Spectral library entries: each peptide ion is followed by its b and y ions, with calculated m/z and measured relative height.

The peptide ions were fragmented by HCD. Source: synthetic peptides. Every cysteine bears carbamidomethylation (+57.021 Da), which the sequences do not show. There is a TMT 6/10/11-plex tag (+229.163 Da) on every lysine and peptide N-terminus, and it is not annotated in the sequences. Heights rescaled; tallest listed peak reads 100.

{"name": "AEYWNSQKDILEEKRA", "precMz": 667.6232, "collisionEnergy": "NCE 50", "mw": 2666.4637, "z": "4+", "mzs": [1087.667,980.468,974.583,968.514,893.435,861.499,790.909,779.393,732.457,603.414,593.313,544.337,487.795,431.253,430.250,366.732,302.211,301.207,246.156], "intensities": [5,3,4,2,8,4,6,12,5,8,53,8,2,18,100,3,14,34,8], "ion": ["y7","b6","y6","b12 2+","b5","y5","b9 2+","b4","y4","y3","b3","y7 2+","y6 2+","y5 2+","b2","y4 2+","y3 2+","b1","y2"]}

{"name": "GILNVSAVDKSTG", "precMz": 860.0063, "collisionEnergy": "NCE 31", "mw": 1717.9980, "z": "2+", "mzs": [1432.821,1319.737,1206.653,1098.636,1092.610,993.541,983.609,906.509,884.540,835.472,822.490,813.503,771.966,736.404,728.450,726.471,627.403,621.377,513.360,400.276,287.192], "intensities": [4,20,20,42,14,41,14,13,15,16,23,24,33,22,39,39,49,100,53,68,27], "ion": ["y12","y11","y10","b9","y9","y8","b8","y7","b7","y6","b12 2+","b6","b11 2+","y5","b10 2+","b5","b4","y4","b3","b2","b1"]}

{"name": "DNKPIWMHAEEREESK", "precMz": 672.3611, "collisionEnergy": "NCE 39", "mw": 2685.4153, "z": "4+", "mzs": [935.970,830.901,781.416,776.429,740.910,737.862,721.393,606.861,603.983,603.812,592.350,513.821,503.772,463.308,459.240,457.279,439.251,408.753,376.276,345.197], "intensities": [24,20,13,13,14,11,23,73,5,17,28,75,47,52,19,24,22,51,80,100], "ion": ["y13 2+","y11 2+","y15 3+","b9 2+","b8 2+","y10 2+","y4","b6 2+","b11 3+","y8 2+","y3","b5 2+","y6 2+","y2","b2","b4 2+","y5 2+","b3 2+","y1","b1"]}

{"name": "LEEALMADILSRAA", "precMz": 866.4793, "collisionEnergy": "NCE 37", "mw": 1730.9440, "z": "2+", "mzs": [1389.704,1260.662,1215.649,1131.619,1102.565,1060.582,987.538,947.498,916.501,821.955,816.457,786.437,785.461,745.420,672.377,630.393,601.339,517.309,472.297,343.254], "intensities": [15,15,15,15,77,15,15,23,15,15,23,54,46,15,38,100,38,8,46,46], "ion": ["y13","y12","b9","y11","b8","y10","b7","y9","b6","b13 2+","y8","b12 2+","b5","y7","b4","y6","b3","y5","b2","b1"]}

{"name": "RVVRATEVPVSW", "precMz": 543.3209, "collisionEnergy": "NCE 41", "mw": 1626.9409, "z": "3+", "mzs": [1041.637,712.433,668.917,619.383,570.856,521.322,456.801,406.277,386.271,370.758,292.129,205.097], "intensities": [1,3,12,39,37,100,4,1,4,4,36,50], "ion": ["b7","b11 2+","b10 2+","b9 2+","b8 2+","b7 2+","b6 2+","b5 2+","b1","b4 2+","y2","y1"]}